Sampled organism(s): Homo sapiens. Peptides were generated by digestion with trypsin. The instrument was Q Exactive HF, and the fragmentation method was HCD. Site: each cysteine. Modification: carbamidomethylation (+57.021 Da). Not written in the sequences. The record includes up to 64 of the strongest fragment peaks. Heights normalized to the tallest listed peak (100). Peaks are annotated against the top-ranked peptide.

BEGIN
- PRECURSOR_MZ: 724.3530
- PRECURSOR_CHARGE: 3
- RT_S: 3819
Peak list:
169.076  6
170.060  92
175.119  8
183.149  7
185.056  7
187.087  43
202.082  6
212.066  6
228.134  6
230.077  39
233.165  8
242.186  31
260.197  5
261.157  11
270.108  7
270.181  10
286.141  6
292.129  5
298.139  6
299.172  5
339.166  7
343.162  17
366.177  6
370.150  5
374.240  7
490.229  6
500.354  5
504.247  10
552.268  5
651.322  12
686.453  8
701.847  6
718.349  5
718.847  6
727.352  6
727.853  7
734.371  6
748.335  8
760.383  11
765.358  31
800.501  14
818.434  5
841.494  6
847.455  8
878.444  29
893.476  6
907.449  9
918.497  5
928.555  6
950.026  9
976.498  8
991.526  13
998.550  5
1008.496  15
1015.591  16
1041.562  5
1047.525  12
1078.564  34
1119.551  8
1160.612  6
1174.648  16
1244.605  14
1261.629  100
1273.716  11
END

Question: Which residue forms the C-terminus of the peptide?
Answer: K (lysine).

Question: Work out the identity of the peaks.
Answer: b2 (230.077), b3 (343.162), y8 (1008.496), y6 (760.383), y2 (261.157), y7 (907.449), y3 (374.240), y12 2+ isotope (727.853), b4 (490.229), y12-NH3 2+ (718.847), a2 (202.082), y12 2+ (727.352), b2-H2O (212.066), b6 (718.349)

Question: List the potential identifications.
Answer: DNIFIDPGYQTFEQELNK
ID confidence: highly likely, 90%

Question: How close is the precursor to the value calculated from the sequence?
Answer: Theoretical m/z 724.3479; mass error +7.0 ppm.

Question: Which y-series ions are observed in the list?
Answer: y2, y3, y6, y7, y8 and y12.

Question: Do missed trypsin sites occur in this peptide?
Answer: It has none.